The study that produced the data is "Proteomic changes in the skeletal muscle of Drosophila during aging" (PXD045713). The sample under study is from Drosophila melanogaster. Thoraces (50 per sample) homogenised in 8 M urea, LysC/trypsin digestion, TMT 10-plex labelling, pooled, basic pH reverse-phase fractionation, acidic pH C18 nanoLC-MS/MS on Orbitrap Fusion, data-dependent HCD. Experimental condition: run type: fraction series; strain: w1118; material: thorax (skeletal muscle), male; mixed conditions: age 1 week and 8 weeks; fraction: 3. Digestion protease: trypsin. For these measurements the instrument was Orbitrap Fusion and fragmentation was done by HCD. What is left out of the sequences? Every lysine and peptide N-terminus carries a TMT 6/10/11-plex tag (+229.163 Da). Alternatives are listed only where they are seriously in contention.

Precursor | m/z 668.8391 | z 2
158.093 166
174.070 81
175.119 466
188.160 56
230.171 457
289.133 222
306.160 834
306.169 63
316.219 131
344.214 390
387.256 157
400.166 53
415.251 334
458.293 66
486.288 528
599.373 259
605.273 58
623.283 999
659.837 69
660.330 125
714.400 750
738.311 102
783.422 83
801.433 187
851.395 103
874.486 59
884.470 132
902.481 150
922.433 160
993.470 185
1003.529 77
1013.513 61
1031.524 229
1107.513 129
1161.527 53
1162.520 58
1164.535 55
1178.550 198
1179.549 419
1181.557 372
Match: NAALDSTEMR - very strong
Calculated monoisotopic mass: 1335.6656 Da
Error: -1.4 ppm
Explained intensity: 83%
Bond coverage: 9 of 9
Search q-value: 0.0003
Protein match: Importin subunit alpha (Kap-alpha1, O76521)
Position in protein: 11-20
Protein's organism: Drosophila melanogaster
Residues whose order the peaks leave open: none
Peak labels:
* 158.09 = y1-NH3
* 175.12 = y1
* 230.17 = whole tag
* 289.13 = y2-NH3
* 306.16 = y2
* 316.22 = a1
* 344.21 = b1
* 387.26 = a2
* 415.25 = b2
* 458.29 = a3
* 486.29 = b3
* 599.37 = b4
* 605.27 = y5-H2O
* 623.28 = y5
* 659.84 = parent-H2O^2
* 660.33 = parent-NH3^2
* 714.40 = b5
* 738.31 = y6
* 783.42 = b6-H2O
* 801.43 = b6
* 851.40 = y7
* 874.49 = a7
* 884.47 = b7-H2O
* 902.48 = b7
* 922.43 = y8
* 993.47 = y9
* 1003.53 = a8
* 1013.51 = b8-H2O
* 1031.52 = b8